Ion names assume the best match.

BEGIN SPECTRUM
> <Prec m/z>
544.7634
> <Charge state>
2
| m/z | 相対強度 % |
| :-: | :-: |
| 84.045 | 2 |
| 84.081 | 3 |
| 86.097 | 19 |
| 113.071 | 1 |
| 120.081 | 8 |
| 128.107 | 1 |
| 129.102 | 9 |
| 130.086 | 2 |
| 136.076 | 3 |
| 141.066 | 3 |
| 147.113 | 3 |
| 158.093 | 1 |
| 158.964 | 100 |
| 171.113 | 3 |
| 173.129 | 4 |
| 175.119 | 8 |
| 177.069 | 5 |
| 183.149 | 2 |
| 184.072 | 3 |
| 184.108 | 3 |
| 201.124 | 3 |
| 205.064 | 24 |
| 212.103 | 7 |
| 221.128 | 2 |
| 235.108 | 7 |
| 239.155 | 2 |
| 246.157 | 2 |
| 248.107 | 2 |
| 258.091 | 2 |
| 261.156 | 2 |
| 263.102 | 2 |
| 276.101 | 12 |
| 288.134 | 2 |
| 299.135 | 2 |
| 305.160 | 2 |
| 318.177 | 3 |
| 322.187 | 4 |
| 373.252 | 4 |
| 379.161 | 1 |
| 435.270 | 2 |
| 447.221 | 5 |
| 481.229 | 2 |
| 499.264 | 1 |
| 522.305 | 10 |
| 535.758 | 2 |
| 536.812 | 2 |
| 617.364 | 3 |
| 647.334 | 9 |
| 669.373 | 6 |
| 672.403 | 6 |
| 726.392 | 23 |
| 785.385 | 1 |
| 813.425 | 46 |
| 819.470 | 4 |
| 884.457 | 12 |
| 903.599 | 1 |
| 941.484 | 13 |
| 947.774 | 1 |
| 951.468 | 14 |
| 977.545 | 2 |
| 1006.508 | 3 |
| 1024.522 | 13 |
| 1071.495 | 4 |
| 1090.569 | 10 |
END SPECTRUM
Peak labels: 86.097 -> imm. L/I, 120.081 -> imm. F, 141.066 -> b2-CH4SO, 158.093 -> y1-NH3, 173.129 -> SL-CO internal, 175.119 -> y1, 177.069 -> a2, 201.124 -> SL internal, 205.064 -> b2, 212.103 -> b3-CH4SO, 235.108 -> FS internal, 248.107 -> a3, 258.091 -> b3-H2O, 276.101 -> b3, 299.135 -> b4-CH4SO, 305.160 -> y2-NH3, 322.187 -> y2, 379.161 -> SGFS internal, 435.270 -> y3, 522.305 -> y4, 535.758 -> p-H2O²⁺, 669.373 -> y5, 726.392 -> y6, 813.425 -> y7, 884.457 -> y8, 941.484 -> y9
Matches:
1. M[Oxidation]GASGFSLFR | 99%
Mods: oxidation on M1; Calculated monoisotopic mass: 1087.5121 Da; Intensity explained: 49%; Cleavages seen: 9 of 9; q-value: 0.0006; Protein match: ABC uptake transporter, permease protein (NVIE_024170, A0A060HU95); Location: 176-185; Protein's organism: Nitrososphaera viennensis; Observed mass: 1087.512 Da; Stretches of unproven order: none

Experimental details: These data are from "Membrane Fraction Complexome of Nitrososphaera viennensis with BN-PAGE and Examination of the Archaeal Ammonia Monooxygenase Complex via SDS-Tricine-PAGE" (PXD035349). Biological source: Nitrososphaera viennensis EN76. Conditions of this sample: strain: EN76; material: membrane fraction; medium: freshwater medium with ammonium chloride and pyruvate; setting: continuous bioreactor culture; extract: n-dodecyl-beta-D-maltoside solubilised membrane proteins, gel bands. Peptides were produced with trypsin as the protease. These spectra were measured on Q Exactive HF. Fragment peaks have been charge-reduced to 1+ wherever their charge could be determined.